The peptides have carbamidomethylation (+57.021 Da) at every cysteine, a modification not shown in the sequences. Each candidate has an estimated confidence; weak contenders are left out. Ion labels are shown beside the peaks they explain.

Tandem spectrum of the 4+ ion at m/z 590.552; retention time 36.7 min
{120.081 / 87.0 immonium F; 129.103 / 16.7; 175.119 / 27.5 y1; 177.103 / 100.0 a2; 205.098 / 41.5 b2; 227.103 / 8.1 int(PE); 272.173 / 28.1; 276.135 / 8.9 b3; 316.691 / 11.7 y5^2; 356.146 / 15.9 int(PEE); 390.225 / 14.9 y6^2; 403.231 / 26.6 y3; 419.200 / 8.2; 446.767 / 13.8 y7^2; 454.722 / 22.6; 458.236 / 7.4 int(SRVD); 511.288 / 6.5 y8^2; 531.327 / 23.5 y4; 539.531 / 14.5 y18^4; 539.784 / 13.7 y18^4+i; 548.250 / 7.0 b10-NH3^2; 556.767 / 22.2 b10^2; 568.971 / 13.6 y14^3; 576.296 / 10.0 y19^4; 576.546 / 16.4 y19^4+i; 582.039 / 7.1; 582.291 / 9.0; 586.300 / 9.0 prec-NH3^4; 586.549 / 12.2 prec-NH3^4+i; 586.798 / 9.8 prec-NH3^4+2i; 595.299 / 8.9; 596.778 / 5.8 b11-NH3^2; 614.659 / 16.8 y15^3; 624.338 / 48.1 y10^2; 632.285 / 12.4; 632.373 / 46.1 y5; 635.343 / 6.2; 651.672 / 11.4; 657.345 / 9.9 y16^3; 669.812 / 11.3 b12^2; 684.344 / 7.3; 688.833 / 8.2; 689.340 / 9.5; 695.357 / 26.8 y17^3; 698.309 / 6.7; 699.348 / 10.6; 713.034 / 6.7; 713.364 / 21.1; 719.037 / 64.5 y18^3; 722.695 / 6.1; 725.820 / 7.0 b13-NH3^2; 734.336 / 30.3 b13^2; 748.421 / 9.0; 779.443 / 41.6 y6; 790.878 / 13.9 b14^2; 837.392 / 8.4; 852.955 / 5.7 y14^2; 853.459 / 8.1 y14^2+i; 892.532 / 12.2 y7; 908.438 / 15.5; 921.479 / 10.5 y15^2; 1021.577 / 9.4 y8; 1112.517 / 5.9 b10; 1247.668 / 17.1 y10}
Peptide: GFANQHSRVDPEELFTKLDR [0.99]
Mods: none
Chemical formula: C103H159N31O33
Matched intensity: 79%
From protein: Serine/threonine-protein kinase 25 (STK25, O00506)
Residues: 6-25
Protein's organism: Homo sapiens
Observed mass: 2358.179 Da
Stretches of unproven order: S7-D10, P11-E12, L18-D19

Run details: Species of origin: Homo sapiens. Digested with trypsin. For these spectra the fragmentation method was HCD.